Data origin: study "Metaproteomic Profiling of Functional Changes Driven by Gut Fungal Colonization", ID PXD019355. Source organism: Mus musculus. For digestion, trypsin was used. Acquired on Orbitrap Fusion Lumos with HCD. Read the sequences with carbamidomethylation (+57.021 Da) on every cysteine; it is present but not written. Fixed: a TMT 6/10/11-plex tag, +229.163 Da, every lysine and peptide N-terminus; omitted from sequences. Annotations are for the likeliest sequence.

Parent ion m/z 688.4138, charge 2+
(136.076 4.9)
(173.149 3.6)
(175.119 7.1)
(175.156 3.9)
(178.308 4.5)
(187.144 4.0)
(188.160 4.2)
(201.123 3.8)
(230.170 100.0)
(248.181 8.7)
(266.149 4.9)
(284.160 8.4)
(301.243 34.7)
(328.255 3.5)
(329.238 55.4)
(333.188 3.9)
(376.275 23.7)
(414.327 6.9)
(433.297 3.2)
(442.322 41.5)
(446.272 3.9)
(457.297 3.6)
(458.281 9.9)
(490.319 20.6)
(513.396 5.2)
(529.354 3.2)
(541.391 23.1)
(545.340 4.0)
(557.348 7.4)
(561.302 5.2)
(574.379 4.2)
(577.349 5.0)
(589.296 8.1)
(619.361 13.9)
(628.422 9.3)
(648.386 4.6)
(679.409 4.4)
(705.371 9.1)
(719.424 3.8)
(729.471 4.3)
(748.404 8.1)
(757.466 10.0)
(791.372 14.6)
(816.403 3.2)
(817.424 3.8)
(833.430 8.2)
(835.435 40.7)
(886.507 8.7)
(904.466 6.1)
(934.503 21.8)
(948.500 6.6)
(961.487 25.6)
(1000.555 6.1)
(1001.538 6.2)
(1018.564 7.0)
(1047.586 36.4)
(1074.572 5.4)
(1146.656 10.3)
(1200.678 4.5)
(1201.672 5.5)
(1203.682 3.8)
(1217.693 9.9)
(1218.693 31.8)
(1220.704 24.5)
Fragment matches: [(230.170, "tag ion"), (329.238, "b1"), (442.322, "b2"), (1047.586, "y7"), (301.243, "a1"), (376.275, "y1"), (934.503, "y6"), (490.319, "y2"), (619.361, "y3"), (757.466, "b5"), (886.507, "b6"), (557.348, "b3"), (414.327, "a2"), (1000.555, "b7"), (679.409, "prec-H2O²⁺"), (729.471, "a5"), (529.354, "a3")]
Sequence: VLDISENK
Confidence in the match: very high, 98%
Chemical formula: C55[13C]8H108N12[15N]2O19
Intensity explained: 50%
Cleavages seen: 6 of 7
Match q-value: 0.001
Organism: Mus musculus
Measured neutral mass: 1374.813 Da
Residues the ladder does not order: I4-S5